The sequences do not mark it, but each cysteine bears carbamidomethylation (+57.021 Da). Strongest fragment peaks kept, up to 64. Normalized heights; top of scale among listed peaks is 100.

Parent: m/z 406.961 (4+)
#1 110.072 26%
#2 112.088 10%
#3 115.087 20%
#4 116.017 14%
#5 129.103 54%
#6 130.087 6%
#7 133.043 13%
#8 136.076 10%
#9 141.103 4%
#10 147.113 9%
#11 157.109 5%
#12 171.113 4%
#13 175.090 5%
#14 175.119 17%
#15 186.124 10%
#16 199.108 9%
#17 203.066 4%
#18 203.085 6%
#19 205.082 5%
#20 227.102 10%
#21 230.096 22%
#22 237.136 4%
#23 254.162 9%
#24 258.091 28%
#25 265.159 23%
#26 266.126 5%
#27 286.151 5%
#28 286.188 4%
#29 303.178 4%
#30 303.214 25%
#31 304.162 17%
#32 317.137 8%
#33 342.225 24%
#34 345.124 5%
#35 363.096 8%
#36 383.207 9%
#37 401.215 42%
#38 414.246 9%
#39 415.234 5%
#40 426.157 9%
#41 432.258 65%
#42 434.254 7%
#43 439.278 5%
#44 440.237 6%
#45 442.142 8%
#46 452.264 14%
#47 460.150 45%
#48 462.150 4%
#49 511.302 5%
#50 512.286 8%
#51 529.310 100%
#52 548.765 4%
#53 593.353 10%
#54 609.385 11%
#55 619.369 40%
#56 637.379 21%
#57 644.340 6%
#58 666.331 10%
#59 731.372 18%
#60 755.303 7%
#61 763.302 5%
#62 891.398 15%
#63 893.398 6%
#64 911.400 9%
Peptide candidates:
* GKRPPTPCSDPERK 0.99
Theoretical neutral mass: 1623.8151 Da
Share of listed intensity explained: 71%
Cleavages seen: 11 of 13
Protein: HIRA-interacting protein 3 (HIRIP3, Q9BW71)
Location: 79-92
Species: Homo sapiens
Precursor neutral mass: 1623.815 Da
Assigned peaks:
imm. R-NH3	112.09
y1-H2O	129.10
y1-NH3	130.09
imm. C(cam)	133.04
y1	147.11
int PT-CO	171.11
b2	186.12
int PT	199.11
int SD	203.07
int PE	227.10
int PC-CO	230.10
int RP	254.16
int PC	258.09
y4^2+	265.16
int ER	286.15
y2-NH3	286.19
y2	303.21
b3	342.23
int PCS	345.12
int CSD	363.10
int PER	383.21
y3-H2O	414.25
y3-NH3	415.23
y3	432.26
b4	439.28
int RPPT	452.26
int PCSD	460.15
y4-H2O	511.30
y4-NH3	512.29
y4	529.31
b10^2+	548.77
a6	609.39
b6-H2O	619.37
b6	637.38
y5	644.34
y6	731.37
y7	891.40

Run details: This sample is of Homo sapiens origin. Protease: trypsin. These are HCD spectra.